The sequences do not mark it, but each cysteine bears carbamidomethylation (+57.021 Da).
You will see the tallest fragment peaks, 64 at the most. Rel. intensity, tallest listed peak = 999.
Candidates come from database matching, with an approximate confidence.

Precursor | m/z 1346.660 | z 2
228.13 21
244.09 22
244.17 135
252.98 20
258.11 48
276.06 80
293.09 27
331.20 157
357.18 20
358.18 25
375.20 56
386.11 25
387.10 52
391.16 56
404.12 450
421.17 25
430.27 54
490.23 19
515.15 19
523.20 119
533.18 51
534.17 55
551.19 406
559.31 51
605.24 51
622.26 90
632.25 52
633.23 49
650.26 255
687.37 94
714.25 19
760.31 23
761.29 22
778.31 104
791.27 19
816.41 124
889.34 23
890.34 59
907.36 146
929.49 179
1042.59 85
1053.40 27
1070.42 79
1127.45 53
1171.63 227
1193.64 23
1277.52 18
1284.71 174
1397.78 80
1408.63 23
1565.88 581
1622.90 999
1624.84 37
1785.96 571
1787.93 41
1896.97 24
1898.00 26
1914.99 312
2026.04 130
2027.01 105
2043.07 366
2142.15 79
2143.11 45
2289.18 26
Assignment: CDQFVQEYGPALIEILEQEVSPK 0.99
PTMs: only the fixed ones
Elemental formula: C120H186N28O40S
Monoisotopic mass: 2691.3102 Da
Matched intensity: 92%
Bonds covered: 18 of 22
Matched peaks: {"228.13": "int. VQ", "244.09": "int. DQ", "244.17": "y(2)", "258.11": "int. QE", "276.06": "b(2)", "331.20": "y(3)", "357.18": "int. VQE", "375.20": "int. QFV", "386.11": "b(3)-H2O", "387.10": "b(3)-NH3", "391.16": "int. DQF", "404.12": "b(3)", "421.17": "int. QEY", "430.27": "y(4)", "490.23": "int. DQFV", "523.20": "a(4)", "533.18": "b(4)-H2O", "534.17": "b(4)-NH3", "551.19": "b(4)", "559.31": "y(5)", "622.26": "a(5)", "632.25": "b(5)-H2O", "633.23": "b(5)-NH3", "650.26": "b(5)", "687.37": "y(6)", "760.31": "b(6)-H2O", "761.29": "b(6)-NH3", "778.31": "b(6)", "816.41": "y(7)", "889.34": "b(7)-H2O", "890.34": "b(7)-NH3", "907.36": "b(7)", "929.49": "y(8)", "1053.40": "b(8)-NH3", "1070.42": "b(8)", "1127.45": "b(9)", "1171.63": "y(10)", "1277.52": "b(11)-H2O", "1284.71": "y(11)", "1397.78": "y(12)", "1408.63": "b(12)", "1565.88": "y(14)", "1622.90": "y(15)", "1785.96": "y(16)", "1914.99": "y(17)", "2026.04": "y(18)-NH3", "2043.07": "y(18)", "2142.15": "y(19)", "2289.18": "y(20)"}

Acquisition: The origin of the sample is Nematostella vectensis. For digestion, trypsin was used. The instrument used was Q Exactive. Fragment m/z values are singly charged equivalents where a charge could be assigned, and as recorded otherwise.